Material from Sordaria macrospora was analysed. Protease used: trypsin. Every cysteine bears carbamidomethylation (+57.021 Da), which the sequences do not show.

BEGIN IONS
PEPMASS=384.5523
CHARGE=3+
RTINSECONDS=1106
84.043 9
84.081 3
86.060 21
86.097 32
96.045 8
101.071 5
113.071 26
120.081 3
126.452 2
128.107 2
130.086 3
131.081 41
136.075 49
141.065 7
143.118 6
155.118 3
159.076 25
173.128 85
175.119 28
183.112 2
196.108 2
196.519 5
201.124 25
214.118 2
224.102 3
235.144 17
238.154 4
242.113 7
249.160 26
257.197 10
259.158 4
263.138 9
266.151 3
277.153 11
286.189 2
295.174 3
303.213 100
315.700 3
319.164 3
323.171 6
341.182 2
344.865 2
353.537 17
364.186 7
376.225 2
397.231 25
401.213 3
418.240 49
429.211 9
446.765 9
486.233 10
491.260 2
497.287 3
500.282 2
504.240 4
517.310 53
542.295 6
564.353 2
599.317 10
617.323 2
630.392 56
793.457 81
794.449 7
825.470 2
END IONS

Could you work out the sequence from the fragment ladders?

The precursor's neutral mass is 1150.635 Da, given m/z 384.5523 and charge 3+.

y-ion series, C-terminus onward, starting at 19.018 (water plus a proton):
y1 175.119: +156.101 = R
y2 303.213: +128.094 = K
y3 418.240: +115.027 = D
y4 517.310: +99.070 = V
y5 630.392: +113.082 = L/I
y6 793.457: +163.065 = Y
Remaining mass between the last y ion and MH+: 358.19 = an unresolved gap

Together the steps give [358.19 Da]YLVDKR, with each open stretch written as its mass. Each L may be isoleucine.

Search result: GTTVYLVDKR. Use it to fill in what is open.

358.19: GTTV, 358.185 by calculation
Total: 1150.635 Da calculated, 1150.635 Da from the precursor.

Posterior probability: 0.99
Annotated peaks: 84.08 = immonium K-NH3, 86.10 = immonium L/I, 131.08 = a2, 136.08 = immonium Y, 141.07 = b2-H2O, 159.08 = b2, 173.13 = internal-TV-CO, 175.12 = y1, 183.11 = internal-TV-H2O, 201.12 = internal-TV, 235.14 = internal-VY-CO, 242.11 = b3-H2O, 249.16 = internal-YL-CO, 259.16 = y4++, 263.14 = internal-VY, 277.15 = internal-YL, 286.19 = y2-NH3, 303.21 = y2, 315.70 = y5++, 341.18 = b4-H2O, 364.19 = internal-TVY, 376.23 = internal-VYL, 397.23 = y6++, 401.21 = y3-NH3, 418.24 = y3, 446.77 = y7++, 497.29 = y8++, 500.28 = y4-NH3, 504.24 = b5-H2O, 517.31 = y4, 617.32 = b6-H2O, 630.39 = y5, 793.46 = y6